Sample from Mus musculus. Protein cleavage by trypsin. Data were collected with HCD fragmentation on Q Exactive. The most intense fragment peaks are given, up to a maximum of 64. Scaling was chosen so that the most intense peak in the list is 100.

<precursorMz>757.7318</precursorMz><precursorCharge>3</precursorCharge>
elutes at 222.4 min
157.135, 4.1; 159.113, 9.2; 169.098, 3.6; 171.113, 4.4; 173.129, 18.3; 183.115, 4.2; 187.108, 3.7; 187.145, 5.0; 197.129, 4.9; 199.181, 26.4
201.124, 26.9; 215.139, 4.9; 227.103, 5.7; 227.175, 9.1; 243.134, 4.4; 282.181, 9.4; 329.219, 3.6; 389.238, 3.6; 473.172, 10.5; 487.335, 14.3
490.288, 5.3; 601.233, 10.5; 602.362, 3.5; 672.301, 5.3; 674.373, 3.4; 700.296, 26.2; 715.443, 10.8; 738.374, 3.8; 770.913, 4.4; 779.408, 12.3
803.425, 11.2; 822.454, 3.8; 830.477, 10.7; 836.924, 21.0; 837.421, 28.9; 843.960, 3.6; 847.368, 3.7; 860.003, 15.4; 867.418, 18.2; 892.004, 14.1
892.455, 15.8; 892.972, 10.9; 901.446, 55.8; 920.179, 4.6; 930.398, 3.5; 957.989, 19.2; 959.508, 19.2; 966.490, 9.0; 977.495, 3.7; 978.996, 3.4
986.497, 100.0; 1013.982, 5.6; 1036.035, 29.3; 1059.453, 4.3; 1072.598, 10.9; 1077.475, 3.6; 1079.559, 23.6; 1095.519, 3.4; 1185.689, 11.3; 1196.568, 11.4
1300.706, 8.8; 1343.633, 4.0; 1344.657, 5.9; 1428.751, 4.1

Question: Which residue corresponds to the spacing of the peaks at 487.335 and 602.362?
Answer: The step is 115.027; aspartate (D) has residue mass 115.027 and matches it.

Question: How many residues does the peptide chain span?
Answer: It has 20 residues.

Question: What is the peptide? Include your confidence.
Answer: LSVGLEDEQDLLEDLDRALK [firm, 99%]

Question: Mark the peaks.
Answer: 487.335 y4, 602.362 y5, 715.443 y6, 830.477 y7, 959.508 y8, 1072.598 y9, 1185.689 y10, 1300.706 y11, 1428.751 y12, 779.408 y13^2, 836.924 y14^2, 901.446 y15^2, 957.989 y16^2, 986.497 y17^2, 1036.035 y18^2, 1079.559 y19^2, 201.124 b2, 977.495 y17-18^2, 183.115 b2-18, 282.181 b3-18, 173.129 a2, 159.113 internal-SV-28, 169.098 internal-SV-18, 171.113 internal-GL, 187.108 internal-SV, 199.181 internal-LL-28, 215.139 internal-LE-28, 227.175 internal-LL, 243.134 internal-LE, 837.421 y14^2+i

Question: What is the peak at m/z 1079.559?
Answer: The ion observed at m/z 1079.559 is y19^2. It represents the last 19 residues (SVGLEDEQDLLEDLDRALK), charge 2+.